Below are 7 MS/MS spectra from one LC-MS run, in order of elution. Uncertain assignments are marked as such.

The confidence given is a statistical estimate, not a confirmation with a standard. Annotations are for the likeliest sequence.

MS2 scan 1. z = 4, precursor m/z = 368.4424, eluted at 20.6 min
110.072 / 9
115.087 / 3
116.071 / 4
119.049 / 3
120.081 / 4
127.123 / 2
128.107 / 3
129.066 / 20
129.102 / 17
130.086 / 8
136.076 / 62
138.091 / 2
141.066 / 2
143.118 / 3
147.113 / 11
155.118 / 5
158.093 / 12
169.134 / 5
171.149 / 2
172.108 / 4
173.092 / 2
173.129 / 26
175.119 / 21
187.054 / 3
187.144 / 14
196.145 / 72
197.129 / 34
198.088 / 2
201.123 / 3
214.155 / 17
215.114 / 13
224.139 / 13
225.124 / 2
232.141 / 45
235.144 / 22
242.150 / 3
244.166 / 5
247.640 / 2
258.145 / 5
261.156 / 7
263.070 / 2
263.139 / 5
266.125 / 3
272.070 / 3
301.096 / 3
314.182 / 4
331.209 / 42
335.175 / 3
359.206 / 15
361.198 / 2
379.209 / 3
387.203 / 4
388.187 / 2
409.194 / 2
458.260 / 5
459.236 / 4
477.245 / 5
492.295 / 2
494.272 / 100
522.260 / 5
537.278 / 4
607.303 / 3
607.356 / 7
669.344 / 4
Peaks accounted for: none
Candidates: no confident match
Neutral mass: 1469.740 Da

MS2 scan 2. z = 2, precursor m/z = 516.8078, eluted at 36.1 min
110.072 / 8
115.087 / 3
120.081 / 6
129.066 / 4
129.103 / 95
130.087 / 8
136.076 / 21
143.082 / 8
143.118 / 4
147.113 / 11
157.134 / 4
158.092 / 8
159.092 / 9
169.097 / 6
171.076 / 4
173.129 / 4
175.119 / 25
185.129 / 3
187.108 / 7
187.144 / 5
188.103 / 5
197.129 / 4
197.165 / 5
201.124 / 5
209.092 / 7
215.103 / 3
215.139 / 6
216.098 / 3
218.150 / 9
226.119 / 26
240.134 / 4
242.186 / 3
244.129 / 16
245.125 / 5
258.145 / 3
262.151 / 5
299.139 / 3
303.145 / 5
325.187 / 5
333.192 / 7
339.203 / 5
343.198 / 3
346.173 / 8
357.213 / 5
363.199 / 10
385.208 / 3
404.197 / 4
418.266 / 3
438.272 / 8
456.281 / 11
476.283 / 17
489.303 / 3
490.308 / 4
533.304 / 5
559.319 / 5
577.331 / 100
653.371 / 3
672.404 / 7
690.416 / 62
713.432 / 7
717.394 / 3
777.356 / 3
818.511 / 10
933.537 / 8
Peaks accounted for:
ion	m/z
y1-NH3	158.092
y1	175.119
a2	187.108
LT-CO internal	187.144
LT-H2O internal	197.129
b2	215.103
LT internal	215.139
KL internal	242.186
DK internal	244.129
y2-NH3	245.125
y2	262.151
b3-H2O	325.187
b3	343.198
y3-NH3	346.173
DKL internal	357.213
y3	363.199
b4-H2O	438.272
b4	456.281
y4	476.283
y5-H2O	559.319
y5	577.331
y6-H2O	672.404
y6	690.416
y7	818.511
y8	933.537
Candidates:
- VDKLTLTSR: 0.99
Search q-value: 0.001 | Taxon: Mus musculus | Neutral mass: 1031.601 Da | Residues whose order the peaks leave open: none

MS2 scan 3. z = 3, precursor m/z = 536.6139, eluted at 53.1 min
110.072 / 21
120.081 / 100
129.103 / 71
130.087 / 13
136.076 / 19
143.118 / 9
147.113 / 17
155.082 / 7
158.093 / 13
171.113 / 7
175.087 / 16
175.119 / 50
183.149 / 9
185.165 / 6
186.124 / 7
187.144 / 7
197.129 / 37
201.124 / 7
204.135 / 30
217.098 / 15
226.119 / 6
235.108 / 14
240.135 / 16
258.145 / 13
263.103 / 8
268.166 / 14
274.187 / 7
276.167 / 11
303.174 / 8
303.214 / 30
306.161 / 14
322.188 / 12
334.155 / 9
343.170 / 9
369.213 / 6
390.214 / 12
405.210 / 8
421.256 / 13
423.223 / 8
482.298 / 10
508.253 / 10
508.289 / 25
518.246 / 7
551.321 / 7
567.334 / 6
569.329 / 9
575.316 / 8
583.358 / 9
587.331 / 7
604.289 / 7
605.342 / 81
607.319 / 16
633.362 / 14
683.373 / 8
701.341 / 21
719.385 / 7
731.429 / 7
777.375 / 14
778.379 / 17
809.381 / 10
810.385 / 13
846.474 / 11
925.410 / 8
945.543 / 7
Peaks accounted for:
ion	m/z
F immonium	120.081
a1	143.118
y1-NH3	158.093
b1	171.113
y1	175.119
y2	274.187
y5 2+	303.174
y3	421.256
y4	508.289
y5	605.342
y6	719.385
Candidates:
- [Carbamidomethyl]-LMATLSNTNPSFVR: 0.85
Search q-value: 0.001 | Taxon: Mus musculus | Neutral mass: 1606.820 Da | Residues whose order the peaks leave open: M2-T8

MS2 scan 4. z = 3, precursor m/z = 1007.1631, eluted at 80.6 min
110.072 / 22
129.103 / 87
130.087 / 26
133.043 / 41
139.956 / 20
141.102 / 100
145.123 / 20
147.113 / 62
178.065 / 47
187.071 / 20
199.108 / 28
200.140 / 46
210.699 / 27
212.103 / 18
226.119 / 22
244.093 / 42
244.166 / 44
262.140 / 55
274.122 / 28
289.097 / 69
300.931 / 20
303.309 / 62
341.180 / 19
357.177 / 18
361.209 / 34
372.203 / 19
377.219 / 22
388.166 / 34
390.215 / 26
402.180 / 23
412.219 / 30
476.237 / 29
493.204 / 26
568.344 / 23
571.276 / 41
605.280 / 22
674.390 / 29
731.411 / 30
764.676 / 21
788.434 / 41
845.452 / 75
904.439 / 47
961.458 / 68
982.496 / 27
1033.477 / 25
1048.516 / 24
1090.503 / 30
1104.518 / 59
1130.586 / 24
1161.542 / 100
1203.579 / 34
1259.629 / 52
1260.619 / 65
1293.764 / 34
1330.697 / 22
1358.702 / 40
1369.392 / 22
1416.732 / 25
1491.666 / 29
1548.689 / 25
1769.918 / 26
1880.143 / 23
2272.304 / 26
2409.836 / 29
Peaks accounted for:
ion	m/z
y1-H2O	129.103
y1-NH3	130.087
C(cam) immonium	133.043
y1	147.113
y2	262.140
VAEG internal	357.177
y3	361.209
b3	377.219
C[Carbamidomethyl]QV internal	388.166
IC[Carbamidomethyl]Q internal	402.180
PTVN internal	412.219
y4	476.237
PSTGEV internal	571.276
y5	605.280
b6	674.390
b7	788.434
y7	904.439
y8	961.458
y9	1090.503
b11	1130.586
y10	1161.542
b12	1259.629
y11	1260.619
a13	1330.697
b13	1358.702
y13	1548.689
Candidates:
- KTFPTVNPSTGEVIC[Carbamidomethyl]QVAEGNK[Carbamidomethyl]EDVDK: 0.65
- KTFPTVNPSTGEVIC[Carbamidomethyl]QVAE[Carbamidomethyl]GNKEDVDK: 0.05
Neutral mass: 3018.467 Da

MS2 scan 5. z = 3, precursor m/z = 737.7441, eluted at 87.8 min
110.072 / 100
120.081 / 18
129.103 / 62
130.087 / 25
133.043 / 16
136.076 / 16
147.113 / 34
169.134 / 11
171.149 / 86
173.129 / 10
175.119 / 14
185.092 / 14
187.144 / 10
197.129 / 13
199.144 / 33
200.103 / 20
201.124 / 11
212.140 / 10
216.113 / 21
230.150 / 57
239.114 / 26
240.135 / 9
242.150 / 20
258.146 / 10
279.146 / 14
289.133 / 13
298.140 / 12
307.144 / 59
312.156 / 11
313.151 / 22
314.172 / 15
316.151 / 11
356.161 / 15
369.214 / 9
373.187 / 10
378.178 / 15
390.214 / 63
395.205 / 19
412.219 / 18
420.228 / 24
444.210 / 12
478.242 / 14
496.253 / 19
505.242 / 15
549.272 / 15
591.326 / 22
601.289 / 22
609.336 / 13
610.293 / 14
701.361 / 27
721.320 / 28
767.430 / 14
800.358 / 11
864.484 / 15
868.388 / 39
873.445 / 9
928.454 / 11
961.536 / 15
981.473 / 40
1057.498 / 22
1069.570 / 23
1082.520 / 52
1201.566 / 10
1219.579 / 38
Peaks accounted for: none
Candidates: unknown
Neutral mass: 2210.210 Da

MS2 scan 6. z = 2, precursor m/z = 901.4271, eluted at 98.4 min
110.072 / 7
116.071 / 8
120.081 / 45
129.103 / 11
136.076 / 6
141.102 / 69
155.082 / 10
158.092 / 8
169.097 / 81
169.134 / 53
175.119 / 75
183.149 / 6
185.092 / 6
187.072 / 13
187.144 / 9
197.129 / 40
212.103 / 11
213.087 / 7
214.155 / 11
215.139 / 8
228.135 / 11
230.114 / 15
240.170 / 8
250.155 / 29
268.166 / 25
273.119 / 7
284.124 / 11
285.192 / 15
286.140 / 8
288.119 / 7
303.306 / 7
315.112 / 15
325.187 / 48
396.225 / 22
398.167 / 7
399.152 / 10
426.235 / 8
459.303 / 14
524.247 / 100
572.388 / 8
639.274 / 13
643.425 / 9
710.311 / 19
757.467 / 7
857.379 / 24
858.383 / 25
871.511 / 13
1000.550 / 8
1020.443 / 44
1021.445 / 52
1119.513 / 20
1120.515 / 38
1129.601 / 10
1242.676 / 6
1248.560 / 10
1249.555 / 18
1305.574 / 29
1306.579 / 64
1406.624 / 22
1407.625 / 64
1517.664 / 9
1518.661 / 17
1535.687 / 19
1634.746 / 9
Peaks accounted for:
ion	m/z
F immonium	120.081
Y immonium	136.076
a2	141.102
y1-NH3	158.092
b2	169.097
PV-CO internal	169.134
y1	175.119
GE internal	187.072
PV internal	197.129
QT-H2O internal	212.103
VQ internal	228.135
QT internal	230.114
a3	240.170
b3-H2O	250.155
b3	268.166
y2-NH3	273.119
GEV internal	286.140
TGE internal	288.119
PVQ internal	325.187
b4	396.225
PVQT internal	426.235
y4	524.247
y5	639.274
y6	710.311
y7	857.379
y7 isotope	858.383
y8	1020.443
y8 isotope	1021.445
y9	1119.513
y10	1248.560
y11	1305.574
y12	1406.624
y13-NH3	1517.664
Candidates:
- APVQTGEVYFADSFDR: 0.75
Neutral mass: 1800.840 Da

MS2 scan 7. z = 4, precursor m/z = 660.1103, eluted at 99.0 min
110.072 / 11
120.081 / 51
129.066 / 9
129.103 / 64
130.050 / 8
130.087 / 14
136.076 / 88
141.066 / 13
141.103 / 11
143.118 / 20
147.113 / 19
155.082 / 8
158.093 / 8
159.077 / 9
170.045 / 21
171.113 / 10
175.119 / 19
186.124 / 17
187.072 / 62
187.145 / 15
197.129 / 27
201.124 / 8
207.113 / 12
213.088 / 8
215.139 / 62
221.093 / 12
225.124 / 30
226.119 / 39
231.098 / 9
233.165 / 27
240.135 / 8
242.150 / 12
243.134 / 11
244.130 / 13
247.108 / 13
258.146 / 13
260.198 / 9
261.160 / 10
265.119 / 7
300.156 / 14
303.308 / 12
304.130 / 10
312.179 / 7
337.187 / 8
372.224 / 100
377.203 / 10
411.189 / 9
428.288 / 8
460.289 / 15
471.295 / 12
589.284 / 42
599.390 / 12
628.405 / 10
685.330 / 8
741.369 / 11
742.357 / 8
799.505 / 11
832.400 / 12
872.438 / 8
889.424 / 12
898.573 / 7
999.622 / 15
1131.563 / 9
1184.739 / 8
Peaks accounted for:
ion	m/z
y1-H2O	129.103
y1-NH3	130.087
Y immonium	136.076
y1	147.113
a2	215.139
b2-H2O	225.124
b2	243.134
y2-NH3	258.146
b3	300.156
y3	372.224
b4-H2O	411.189
VTVK internal	428.288
y4	471.295
y5	599.390
y7	799.505
y8	898.573
y9	999.622
y10	1184.739
Candidates:
- ELGEYGLQAYTEVK[Carbamidomethyl]TVTVKVPQK: 0.40
Neutral mass: 2636.412 Da

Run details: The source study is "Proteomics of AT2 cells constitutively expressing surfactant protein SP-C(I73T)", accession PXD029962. Derived from Mus musculus. Conditions of this sample: strain: C57BL/6J; material: isolated lung alveolar type 2 cells; genotype: Sftpc I73T knock-in with Emc3 deletion in AT2 cells (I73T/CreERT;Emc3 flox/flox). Protease: trypsin. Recorded with HCD fragmentation (instrument: Q Exactive HF).